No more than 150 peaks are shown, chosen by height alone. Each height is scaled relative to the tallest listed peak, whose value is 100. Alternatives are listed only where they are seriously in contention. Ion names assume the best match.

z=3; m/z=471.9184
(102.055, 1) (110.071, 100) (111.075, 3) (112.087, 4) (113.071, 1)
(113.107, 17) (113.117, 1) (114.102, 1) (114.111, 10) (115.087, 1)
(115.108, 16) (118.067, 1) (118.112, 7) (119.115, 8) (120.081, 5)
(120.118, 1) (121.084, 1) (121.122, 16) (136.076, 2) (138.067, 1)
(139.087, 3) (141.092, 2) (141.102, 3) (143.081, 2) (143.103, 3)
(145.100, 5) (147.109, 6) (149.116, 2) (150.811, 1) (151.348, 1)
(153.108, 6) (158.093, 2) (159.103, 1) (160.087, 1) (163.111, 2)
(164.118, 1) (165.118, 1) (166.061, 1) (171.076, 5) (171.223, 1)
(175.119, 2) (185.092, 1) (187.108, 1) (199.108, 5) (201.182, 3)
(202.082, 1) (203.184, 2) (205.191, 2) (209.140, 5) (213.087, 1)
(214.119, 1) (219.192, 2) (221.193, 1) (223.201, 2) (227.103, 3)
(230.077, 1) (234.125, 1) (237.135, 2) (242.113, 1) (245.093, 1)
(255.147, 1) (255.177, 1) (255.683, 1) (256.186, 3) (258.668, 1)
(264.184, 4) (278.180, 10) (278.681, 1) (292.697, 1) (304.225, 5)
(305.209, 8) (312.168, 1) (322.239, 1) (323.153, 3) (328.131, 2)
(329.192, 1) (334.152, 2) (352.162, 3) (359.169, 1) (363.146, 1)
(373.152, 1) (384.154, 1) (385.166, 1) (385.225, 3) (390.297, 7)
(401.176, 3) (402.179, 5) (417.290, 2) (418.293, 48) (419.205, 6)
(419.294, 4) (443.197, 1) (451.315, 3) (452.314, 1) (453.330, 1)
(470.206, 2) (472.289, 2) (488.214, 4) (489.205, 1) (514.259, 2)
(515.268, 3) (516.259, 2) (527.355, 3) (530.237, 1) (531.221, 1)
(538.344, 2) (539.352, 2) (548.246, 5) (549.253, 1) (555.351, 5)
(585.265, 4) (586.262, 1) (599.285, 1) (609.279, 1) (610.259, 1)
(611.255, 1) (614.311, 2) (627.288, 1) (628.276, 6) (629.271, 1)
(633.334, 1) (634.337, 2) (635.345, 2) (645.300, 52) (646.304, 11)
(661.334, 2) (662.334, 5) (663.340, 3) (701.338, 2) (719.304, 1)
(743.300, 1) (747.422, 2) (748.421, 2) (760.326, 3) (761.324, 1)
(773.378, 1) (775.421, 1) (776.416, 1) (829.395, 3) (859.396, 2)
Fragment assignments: y1 at 175.119 | y3 at 419.205 | y4 at 548.246 | y5 at 645.300 | y5^2+ at 323.153 | y6 at 760.326 | y7 at 859.396 | b1 at 418.293 | b2 at 555.351 | b2^2+ at 278.180 | b4^2+ at 385.225 | y1-17 at 158.093 | y3-17 at 402.179 | y4-18 at 530.237 | y4-17 at 531.221 | y5-18 at 627.288 | y5-17 at 628.276 | y6-17 at 743.300 | a1 at 390.297 | a2 at 527.355 | int DP-28 at 185.092 | int PE-28 at 199.108 | int HV-28 at 209.140 | int DP at 213.087 | int PE at 227.103 | int HV at 237.135 | int N(-nh3)F at 245.093 | int HVD at 352.162 | immonium E at 102.055 | immonium H at 110.071 | immonium R-17 at 112.087 | reporter ion at 113.107 | reporter ion at 113.117 | reporter ion at 114.102 | reporter ion at 114.111 | reporter ion at 115.108 | reporter ion at 118.112 | reporter ion at 119.115 | reporter ion at 120.118 | reporter ion at 121.122 | immonium H 13C at 111.075 | b2^2+ 13C at 278.681 | b1 13C at 419.294 | y4 13C at 549.253 | y5 13C at 646.304 | y6 13C at 761.324
Ranked matches: {"(itraq8)-LHVDPEN(-nh3)FR": "75%"}

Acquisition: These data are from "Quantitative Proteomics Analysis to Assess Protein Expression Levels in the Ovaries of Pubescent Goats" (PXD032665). Material from Capra hircus was analysed. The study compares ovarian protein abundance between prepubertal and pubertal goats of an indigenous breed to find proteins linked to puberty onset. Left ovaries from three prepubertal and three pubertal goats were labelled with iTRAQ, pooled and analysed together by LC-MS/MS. Conditions of this sample: strain: Anhui white goat; material: ovary; itraq mix: prepubertal and pubertal ovaries. The proteins had been digested by trypsin. Source instrument: Q Exactive HF.